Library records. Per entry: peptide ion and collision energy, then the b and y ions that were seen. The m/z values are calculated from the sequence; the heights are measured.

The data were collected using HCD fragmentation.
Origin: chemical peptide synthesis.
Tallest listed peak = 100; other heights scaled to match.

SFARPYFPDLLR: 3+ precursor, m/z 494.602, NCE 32
    1081.51: 1 (b9)
    1020.55: 9 (y8)
    923.50: 1 (y7)
    869.43: 19 (b7)
    760.44: 4 (y6)
    722.36: 52 (b6)
    697.88: 11 (y11^2+)
    624.35: 89 (y10^2+)
    613.37: 100 (y5)
    588.83: 5 (y9^2+)
    559.30: 2 (b5)
    516.31: 34 (y4)
    510.78: 2 (y8^2+)
    462.25: 10 (y7^2+)
    462.25: 10 (b4)
    435.22: 3 (b7^2+)
    401.29: 39 (y3)
    380.72: 2 (y6^2+)
    361.68: 3 (b6^2+)
    307.19: 45 (y5^2+)
    306.14: 1 (b3)
    288.20: 4 (y2)
    280.15: 4 (b5^2+)
    235.11: 8 (b2)
    231.63: 1 (b4^2+)
    175.12: 15 (y1)

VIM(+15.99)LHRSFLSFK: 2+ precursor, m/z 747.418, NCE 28
    1347.72: 27 (b11)
    1134.64: 29 (y9)
    1113.62: 38 (b9)
    1021.56: 43 (y8)
    1000.54: 26 (b8)
    884.50: 34 (y7)
    697.88: 43 (y11^2+)
    674.37: 42 (b11^2+)
    641.34: 69 (y10^2+)
    610.34: 17 (b5)
    600.83: 85 (b10^2+)
    557.32: 28 (b9^2+)
    500.77: 20 (b8^2+)
    494.30: 24 (y4)
    381.21: 100 (y3)
    360.20: 49 (b3)
    294.18: 51 (y2)
    213.16: 24 (b2)
    147.11: 62 (y1)

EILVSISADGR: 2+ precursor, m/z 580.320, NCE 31
    917.51: 33 (y9)
    804.42: 44 (y8)
    705.35: 100 (y7)
    618.32: 19 (y6)
    542.32: 1 (b5)
    505.24: 29 (y5)
    455.29: 2 (b4)
    418.20: 6 (y4)
    356.22: 20 (b3)
    347.17: 2 (y3)
    243.13: 36 (b2)
    232.14: 18 (y2)
    175.12: 1 (y1)

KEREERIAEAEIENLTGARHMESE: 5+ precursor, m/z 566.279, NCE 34
    1017.44: 6 (y9)
    916.39: 6 (y8)
    859.37: 1 (y7)
    849.43: 5 (b14^2+)
    792.40: 9 (b13^2+)
    788.34: 1 (y6)
    778.40: 2 (b20^3+)
    743.85: 3 (y13^2+)
    732.72: 2 (b19^3+)
    727.88: 16 (b12^2+)
    687.31: 13 (y12^2+)
    671.34: 100 (b11^2+)
    632.23: 1 (y5)
    622.79: 14 (y11^2+)
    606.82: 29 (b10^2+)
    571.30: 18 (b9^2+)
    565.77: 7 (y10^2+)
    543.29: 2 (b4)
    539.25: 1 (y14^3+)
    528.61: 1 (b13^3+)
    509.22: 11 (y9^2+)
    506.78: 1 (b8^2+)
    496.24: 1 (y13^3+)
    495.18: 1 (y4)
    485.59: 1 (b12^3+)
    471.26: 1 (b7^2+)
    458.70: 3 (y8^2+)
    447.90: 6 (b11^3+)
    414.72: 1 (b6^2+)
    414.25: 1 (b3)
    404.88: 4 (b10^3+)
    381.20: 2 (b9^3+)
    364.14: 1 (y3)
    338.19: 1 (b8^3+)
    258.14: 1 (b2)
    235.09: 12 (y2)
    148.06: 11 (y1)